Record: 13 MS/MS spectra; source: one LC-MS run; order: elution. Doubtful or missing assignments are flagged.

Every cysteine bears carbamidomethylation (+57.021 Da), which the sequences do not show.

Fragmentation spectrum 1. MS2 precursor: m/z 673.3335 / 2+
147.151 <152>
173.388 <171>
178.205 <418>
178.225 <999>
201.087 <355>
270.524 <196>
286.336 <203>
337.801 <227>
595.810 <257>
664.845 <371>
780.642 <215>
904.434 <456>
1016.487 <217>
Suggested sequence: EALQEK[GG]EEQK
How sure: 0.50
Also possible: EALQEKEEQK[GG] [0.05]; other [0.45]
The fragments leave the site open.
Measured neutral mass: 1344.652 Da
Annotated peaks under the best match: b2 201.087, y6 904.434

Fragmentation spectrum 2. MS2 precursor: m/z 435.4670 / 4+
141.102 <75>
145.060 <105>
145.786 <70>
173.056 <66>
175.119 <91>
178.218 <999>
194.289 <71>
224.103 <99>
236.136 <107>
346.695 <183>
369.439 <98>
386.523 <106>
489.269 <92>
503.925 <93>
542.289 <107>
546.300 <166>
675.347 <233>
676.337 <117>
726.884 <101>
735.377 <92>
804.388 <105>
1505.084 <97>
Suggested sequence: DGPVRPQNAEEEK[GG]R
How sure: 0.90
Also possible: none close
Theoretical neutral mass: 1737.8394 Da
Measured neutral mass: 1737.839 Da
Annotated peaks: a2 145.060, b2 173.056, y1 175.119, y3 546.300, y4 675.347, y11^2+ 735.377, y5 804.388

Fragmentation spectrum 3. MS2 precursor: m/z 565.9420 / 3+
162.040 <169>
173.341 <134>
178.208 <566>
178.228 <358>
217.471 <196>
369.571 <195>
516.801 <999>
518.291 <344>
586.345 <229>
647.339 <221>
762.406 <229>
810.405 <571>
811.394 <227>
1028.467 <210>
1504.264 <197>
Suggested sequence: VK[GG]ACQGQYETIER
How sure: 0.90
Also possible: none close
Theoretical neutral mass: 1694.8046 Da
Measured neutral mass: 1694.804 Da
Annotated peaks: y4 518.291, y5 647.339, y6 810.405

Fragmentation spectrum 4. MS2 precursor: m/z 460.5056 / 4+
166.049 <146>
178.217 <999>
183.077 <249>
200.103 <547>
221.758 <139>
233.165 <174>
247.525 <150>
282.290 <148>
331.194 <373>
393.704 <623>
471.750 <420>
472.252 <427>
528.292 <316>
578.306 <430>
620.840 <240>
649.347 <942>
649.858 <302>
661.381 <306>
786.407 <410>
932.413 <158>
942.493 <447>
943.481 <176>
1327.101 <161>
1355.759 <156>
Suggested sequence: AQITQK[GG]IGVHAFQQR
How sure: 0.90
Also possible: none close
Theoretical neutral mass: 1837.9911 Da
Measured neutral mass: 1837.993 Da
Annotated peaks: b2-17 183.077, b2 200.103, y6^2+ 393.704, y8^2+ 471.750, int. TQK[GG] 472.252, y9^2+ 528.292, y4 578.306, y5 649.347, y6 786.407, y8 942.493

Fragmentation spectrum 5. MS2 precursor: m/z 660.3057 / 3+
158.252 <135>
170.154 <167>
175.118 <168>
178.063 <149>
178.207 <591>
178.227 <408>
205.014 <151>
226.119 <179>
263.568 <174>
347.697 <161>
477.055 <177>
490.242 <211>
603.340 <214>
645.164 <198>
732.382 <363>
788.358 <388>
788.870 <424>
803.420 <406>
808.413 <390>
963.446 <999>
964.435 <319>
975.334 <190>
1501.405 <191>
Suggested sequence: QFQPQCQVCAEWK[GG]R
How sure: 0.90
Also possible: none close
Theoretical neutral mass: 1977.8938 Da
Measured neutral mass: 1977.895 Da
Annotated peaks: y1 175.118, y3 603.340, y4 732.382, y11^2+ 788.358, y5 803.420, y6 963.446

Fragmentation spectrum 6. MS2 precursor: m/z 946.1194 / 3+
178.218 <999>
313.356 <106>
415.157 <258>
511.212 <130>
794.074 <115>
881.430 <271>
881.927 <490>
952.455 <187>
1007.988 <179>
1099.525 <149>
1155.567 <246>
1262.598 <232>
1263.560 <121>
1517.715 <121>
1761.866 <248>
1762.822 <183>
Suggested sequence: DNQGILYEAAPTSTLTCDSGPQK[GG]QK
How sure: 0.50
Also possible: DNQGILYEAAPTSTLTCDSGPQKQK[GG] [0.10]; other [0.40]
The fragments leave the site open.
Measured neutral mass: 2835.336 Da
Annotated peaks under the best match: b4 415.157, b5-17 511.212, y15^2+ 881.430, y15^2+ 13C 881.927, y17^2+ 952.455, y18-18^2+ 1007.988, y10 1262.598, y15 1761.866

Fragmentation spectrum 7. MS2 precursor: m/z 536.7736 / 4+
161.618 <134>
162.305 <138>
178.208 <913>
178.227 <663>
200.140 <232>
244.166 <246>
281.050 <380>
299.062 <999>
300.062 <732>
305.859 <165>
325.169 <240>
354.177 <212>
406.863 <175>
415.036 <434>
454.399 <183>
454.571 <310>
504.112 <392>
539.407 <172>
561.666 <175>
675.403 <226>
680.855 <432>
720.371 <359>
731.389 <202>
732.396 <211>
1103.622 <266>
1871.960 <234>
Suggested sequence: [Gln->pyro-Glu]-QSIK[GG]ETPCWIEIHLHR
How sure: 0.90
Also possible: none close
Theoretical neutral mass: 2143.0633 Da
Measured neutral mass: 2143.065 Da
Annotated peaks: y5 675.403, y10^2+ 680.855, y11^2+ 731.389, y8 1103.622

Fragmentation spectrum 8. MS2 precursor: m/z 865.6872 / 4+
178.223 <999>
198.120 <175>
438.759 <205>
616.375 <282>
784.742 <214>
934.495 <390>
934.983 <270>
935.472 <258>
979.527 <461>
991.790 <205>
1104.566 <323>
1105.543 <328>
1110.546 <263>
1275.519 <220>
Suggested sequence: TLTSQDDKPLNYGHALLPGEGAAMAEYVK[GG]AGK
How sure: 0.45
Also possible: TLTSQDDKPLNYGHALLPGEGAAMAEYVKAGK[GG] [0.15]; other [0.40]
The fragments leave the site open.
Measured neutral mass: 3458.720 Da
Annotated peaks under the best match: y5 616.375, b17^2+ 934.495, y8 979.527, b21^2+ 1104.566, y9 1110.546

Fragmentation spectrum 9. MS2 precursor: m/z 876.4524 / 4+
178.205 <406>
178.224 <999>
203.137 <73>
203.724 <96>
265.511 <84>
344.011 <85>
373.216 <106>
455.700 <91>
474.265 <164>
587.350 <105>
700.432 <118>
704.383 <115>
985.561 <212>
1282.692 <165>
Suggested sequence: K[GG]IVAKSSLQYSSPAPDGCGDQTLGDLLLTPTR
How sure: 0.40
Also possible: KIVAK[GG]SSLQYSSPAPDGCGDQTLGDLLLTPTR [0.20]; other [0.40]
The fragments leave the site open.
Measured neutral mass: 3501.780 Da
Annotated peaks under the best match: y3 373.216, y4 474.265, y5 587.350, y6 700.432, y9 985.561

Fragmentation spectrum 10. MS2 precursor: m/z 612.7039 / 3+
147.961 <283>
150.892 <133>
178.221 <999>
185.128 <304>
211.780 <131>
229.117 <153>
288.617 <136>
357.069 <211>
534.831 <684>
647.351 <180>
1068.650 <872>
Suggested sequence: IAILDIEPQTLK[GG]IVR
How sure: 0.60
Also possible: other [0.40]
Measured neutral mass: 1835.090 Da
Annotated peaks: b2 185.128, int. LD 229.117, y8^2+ 534.831, y8 1068.650

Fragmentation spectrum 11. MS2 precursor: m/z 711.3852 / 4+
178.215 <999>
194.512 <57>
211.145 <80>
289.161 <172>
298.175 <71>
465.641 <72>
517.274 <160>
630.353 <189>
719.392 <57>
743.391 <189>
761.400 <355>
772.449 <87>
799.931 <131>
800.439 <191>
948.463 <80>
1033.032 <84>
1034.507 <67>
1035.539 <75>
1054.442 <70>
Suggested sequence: K[GG]KELLQSCDVLGIPLSSVMIIDNR
How sure: 0.50
Also possible: KK[GG]ELLQSCDVLGIPLSSVMIIDNR [0.35]
The fragments leave the site open.
Measured neutral mass: 2841.512 Da
Annotated peaks under the best match: y2 289.161, int. PLS 298.175, y4 517.274, y5 630.353, b12^2+ 743.391, y6 761.400, b13^2+ 799.931, b13^2+ 13C 800.439

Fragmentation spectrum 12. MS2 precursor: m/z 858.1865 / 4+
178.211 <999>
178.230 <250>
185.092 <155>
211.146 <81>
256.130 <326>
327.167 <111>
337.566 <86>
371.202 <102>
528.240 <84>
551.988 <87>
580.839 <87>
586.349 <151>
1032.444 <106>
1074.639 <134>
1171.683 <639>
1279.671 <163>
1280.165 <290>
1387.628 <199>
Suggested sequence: [Acetyl]-AAAANSGSSLPLFDCPTWAGK[GG]PPPGLHLDVVK
How sure: 0.60
Also possible: other [0.40]
Measured neutral mass: 3428.717 Da
Annotated peaks: b2 185.092, int. LP 211.146, b3 256.130, b4 327.167, int. AGK[GG] 371.202, b6 528.240, y11^2+ 586.349, y10 1074.639, y11 1171.683, y22^2+ 1279.671, y22^2+ 13C 1280.165

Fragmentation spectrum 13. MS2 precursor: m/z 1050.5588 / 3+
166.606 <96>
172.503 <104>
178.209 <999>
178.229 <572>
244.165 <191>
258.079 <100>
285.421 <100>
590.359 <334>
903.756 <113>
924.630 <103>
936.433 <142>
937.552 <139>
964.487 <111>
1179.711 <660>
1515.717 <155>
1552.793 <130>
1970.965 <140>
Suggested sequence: DKLDGNELDLSLSDLNEVPVK[GG]ELAALPK
How sure: 0.60
Also possible: other [0.40]
Measured neutral mass: 3148.655 Da
Annotated peaks: y2 244.165, y10^2+ 590.359, y10 1179.711, b14 1515.717, b18 1970.965

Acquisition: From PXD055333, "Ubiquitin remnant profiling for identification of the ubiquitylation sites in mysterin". Organism of origin: Homo sapiens. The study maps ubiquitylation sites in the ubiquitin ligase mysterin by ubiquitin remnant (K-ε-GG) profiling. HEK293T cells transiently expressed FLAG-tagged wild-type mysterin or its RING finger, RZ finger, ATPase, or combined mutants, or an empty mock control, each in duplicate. HEK293T lysates trypsin-digested; K-ε-GG ubiquitin remnant peptides enriched (PTMScan kit); EASY-nLC 1200 C18 120-min gradient; Orbitrap Fusion Lumos DDA, HCD 30%. The peptides result from digestion with trypsin. Instrument = Orbitrap Fusion Lumos; fragmentation = HCD.